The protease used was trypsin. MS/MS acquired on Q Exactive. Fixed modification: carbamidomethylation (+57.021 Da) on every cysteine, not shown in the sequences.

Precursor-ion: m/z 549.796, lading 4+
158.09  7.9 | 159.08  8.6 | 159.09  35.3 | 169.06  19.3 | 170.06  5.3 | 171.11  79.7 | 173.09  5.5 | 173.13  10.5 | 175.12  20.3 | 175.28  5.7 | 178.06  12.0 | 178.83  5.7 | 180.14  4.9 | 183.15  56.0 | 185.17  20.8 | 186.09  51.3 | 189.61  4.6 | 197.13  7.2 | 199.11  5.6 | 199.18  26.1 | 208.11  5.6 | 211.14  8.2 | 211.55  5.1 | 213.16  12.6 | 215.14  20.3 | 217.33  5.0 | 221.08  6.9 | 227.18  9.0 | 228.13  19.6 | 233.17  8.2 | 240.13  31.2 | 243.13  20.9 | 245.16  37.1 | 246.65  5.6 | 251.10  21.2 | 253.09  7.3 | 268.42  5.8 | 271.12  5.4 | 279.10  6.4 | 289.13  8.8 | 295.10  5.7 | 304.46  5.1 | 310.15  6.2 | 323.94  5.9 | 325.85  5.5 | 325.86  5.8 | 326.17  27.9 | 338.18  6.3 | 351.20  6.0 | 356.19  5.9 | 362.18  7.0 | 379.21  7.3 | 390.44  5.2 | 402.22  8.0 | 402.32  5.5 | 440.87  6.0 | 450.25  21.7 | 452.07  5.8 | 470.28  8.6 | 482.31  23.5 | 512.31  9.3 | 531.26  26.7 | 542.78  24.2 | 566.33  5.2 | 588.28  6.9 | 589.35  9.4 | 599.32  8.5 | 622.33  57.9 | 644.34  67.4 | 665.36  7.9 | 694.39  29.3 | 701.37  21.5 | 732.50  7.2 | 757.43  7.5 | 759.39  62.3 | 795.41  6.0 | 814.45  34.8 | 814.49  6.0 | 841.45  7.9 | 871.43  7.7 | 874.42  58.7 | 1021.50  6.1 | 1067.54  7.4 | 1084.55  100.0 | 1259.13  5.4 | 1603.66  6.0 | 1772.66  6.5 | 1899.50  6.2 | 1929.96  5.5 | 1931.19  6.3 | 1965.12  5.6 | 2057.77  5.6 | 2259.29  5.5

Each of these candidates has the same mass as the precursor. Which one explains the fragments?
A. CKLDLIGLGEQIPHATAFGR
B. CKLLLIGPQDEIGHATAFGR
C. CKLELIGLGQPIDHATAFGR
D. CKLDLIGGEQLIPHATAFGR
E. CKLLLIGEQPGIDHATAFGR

Answer: C

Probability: 0.99
Fragment matches: 175.12 -> y1, 379.21 -> y3, 450.25 -> y4, 622.33 -> y6, 759.39 -> y7, 874.42 -> y8, 1084.55 -> y10, 542.78 -> y10++, 289.13 -> b2, 402.22 -> b3, 531.26 -> b4, 644.34 -> b5, 757.43 -> b6, 814.45 -> b7, 158.09 -> y1-NH3, 271.12 -> b2-H2O, 228.13 -> internal-GLG, 310.15 -> internal-HAT, 326.17 -> internal-PID, 356.19 -> internal-GLGQ